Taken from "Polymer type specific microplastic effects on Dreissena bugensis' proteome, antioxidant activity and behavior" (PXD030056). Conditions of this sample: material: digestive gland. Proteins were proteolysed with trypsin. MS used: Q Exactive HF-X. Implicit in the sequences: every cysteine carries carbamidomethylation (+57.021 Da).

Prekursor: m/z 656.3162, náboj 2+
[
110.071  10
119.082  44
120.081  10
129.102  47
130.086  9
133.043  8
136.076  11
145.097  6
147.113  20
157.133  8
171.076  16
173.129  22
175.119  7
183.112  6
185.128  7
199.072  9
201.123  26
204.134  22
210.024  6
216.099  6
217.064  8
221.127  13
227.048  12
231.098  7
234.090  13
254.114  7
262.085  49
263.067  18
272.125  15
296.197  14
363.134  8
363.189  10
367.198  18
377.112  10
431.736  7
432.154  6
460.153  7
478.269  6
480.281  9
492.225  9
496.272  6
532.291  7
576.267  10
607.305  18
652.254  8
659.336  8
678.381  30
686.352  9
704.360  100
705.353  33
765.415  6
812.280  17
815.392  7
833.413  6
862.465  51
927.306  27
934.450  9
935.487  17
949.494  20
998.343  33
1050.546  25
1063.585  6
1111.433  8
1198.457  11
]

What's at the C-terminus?
The residue is lysine (K).

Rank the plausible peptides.
TCTSPSPTLYGK
Confidence: very high, 99%
Next best: none in contention

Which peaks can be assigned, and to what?
147.11 → y1
204.13 → y2
367.20 → y3
480.28 → y4
678.38 → y6
765.42 → y7
862.47 → y8
431.74 → y8^2+
949.49 → y9
1050.55 → y10
262.09 → b2
363.13 → b3
129.10 → y1-H2O
130.09 → y1-NH3
432.15 → b4-H2O
234.09 → a2
254.11 → SPS-H2O internal
272.13 → SPS internal
496.27 → PSPTL internal
659.34 → PSPTLY internal
133.04 → C(cam) immonium
136.08 → Y immonium
Probable co-eluting peptide: M[+15.9949]DNTEPPFSEK, 2+, precursor 655.78. Ions: b2 263.07, y3 363.19, b3 377.11, y5 607.31, y6 704.36, y8 934.45